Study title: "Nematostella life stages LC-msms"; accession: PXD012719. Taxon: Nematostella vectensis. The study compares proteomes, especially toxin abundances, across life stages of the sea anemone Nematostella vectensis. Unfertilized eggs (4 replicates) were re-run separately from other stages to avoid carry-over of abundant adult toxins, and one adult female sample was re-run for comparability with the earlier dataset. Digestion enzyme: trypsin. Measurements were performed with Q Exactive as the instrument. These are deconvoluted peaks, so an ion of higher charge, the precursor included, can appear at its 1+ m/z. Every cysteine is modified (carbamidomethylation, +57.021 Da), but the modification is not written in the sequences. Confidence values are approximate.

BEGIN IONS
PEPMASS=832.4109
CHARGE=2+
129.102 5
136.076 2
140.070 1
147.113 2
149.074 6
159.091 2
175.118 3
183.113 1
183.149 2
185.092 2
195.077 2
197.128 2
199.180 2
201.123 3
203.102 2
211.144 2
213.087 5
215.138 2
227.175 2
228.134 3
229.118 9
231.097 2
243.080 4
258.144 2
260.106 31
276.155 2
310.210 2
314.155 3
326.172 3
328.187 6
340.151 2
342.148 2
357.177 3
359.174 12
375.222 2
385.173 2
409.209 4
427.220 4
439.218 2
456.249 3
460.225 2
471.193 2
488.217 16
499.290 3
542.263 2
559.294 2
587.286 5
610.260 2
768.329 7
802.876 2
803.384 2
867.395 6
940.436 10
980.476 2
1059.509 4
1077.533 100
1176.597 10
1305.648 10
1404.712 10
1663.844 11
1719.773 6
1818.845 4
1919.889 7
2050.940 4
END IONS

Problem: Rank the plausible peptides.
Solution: MQVEVPIVSASTCSR (prob. 99%)

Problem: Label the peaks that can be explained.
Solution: 175.118 y1, 183.149 internal-PI-CO, 197.128 internal-VP, 201.123 internal-VE-CO, 211.144 internal-PI, 228.134 internal-QV, 229.118 internal-VE, 243.080 b2-NH3, 258.144 internal-VSA, 260.106 b2, 310.210 internal-VPI, 326.172 internal-EVP, 328.187 internal-VEV, 342.148 b3-NH3, 357.177 internal-QVE, 359.174 b3, 460.225 a4, 471.193 b4-NH3, 488.217 b4, 587.286 b5, 610.260 y5, 768.329 y7, 867.395 y8, 980.476 y9, 1077.533 y10, 1176.597 y11, 1305.648 y12, 1404.712 y13

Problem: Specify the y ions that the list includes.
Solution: y1, y5, y7, y8, y9, y10, y11, y12 and y13.

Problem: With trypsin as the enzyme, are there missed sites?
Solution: Missed sites: 0.